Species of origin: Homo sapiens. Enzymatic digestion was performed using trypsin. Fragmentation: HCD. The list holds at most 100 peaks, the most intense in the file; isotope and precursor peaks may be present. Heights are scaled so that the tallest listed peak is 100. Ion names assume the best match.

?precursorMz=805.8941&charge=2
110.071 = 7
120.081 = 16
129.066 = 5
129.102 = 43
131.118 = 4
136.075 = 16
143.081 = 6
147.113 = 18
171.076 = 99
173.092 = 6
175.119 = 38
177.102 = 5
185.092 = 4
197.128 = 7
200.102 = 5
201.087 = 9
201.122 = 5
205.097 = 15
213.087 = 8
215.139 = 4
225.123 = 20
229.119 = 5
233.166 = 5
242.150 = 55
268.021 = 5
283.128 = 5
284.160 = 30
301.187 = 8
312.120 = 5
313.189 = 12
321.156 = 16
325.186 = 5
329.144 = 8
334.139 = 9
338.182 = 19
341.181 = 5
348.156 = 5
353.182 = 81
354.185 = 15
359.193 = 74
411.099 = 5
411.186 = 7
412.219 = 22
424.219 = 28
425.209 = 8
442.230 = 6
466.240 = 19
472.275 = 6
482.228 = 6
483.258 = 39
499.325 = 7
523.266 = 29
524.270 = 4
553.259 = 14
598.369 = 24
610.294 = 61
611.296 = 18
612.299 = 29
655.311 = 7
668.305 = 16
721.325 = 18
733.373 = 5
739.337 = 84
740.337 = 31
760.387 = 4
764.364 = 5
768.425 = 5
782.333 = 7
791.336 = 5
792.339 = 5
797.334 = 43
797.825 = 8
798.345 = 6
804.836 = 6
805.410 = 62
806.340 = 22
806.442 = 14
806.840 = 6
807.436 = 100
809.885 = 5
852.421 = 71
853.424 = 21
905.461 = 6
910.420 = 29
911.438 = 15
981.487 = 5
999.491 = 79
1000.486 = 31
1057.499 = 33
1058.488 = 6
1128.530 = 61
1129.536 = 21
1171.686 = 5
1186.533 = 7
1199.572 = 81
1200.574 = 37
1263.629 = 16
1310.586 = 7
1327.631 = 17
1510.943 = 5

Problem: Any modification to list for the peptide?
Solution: Yes, it carries acetylation on the N-terminus.

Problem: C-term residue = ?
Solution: Arginine (R)

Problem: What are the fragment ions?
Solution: 175.119 [y1], 338.182 [y2], 466.240 [y3], 523.266 [y4], 610.294 [y5], 739.337 [y6], 852.421 [y7], 999.491 [y8], 1128.530 [y9], 1199.572 [y10], 1327.631 [y11], 171.076 [b1], 284.160 [b2], 412.219 [b3], 483.258 [b4], 612.299 [b5], 321.156 [y2-NH3], 721.325 [y6-H2O], 981.487 [y8-H2O], 655.311 [y11-H2O^2], 143.081 [a1], 173.092 [internal AE-CO], 200.102 [internal QA], 201.087 [internal AE], 242.150 [internal LQ], 313.189 [internal LQA], 329.144 [internal QAE], 348.156 [internal AEF], 442.230 [internal LQAE], 120.081 [imm(F)], 136.075 [imm(Y)], 524.270 [y4 M+1], 611.296 [y5 M+1], 740.337 [y6 M+1], 853.424 [y7 M+1], 1000.486 [y8 M+1], 1129.536 [y9 M+1], 1200.574 [y10 M+1]

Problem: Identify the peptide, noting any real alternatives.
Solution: (ac)-QLQAEFIESGQYR
Reliability: high, 99%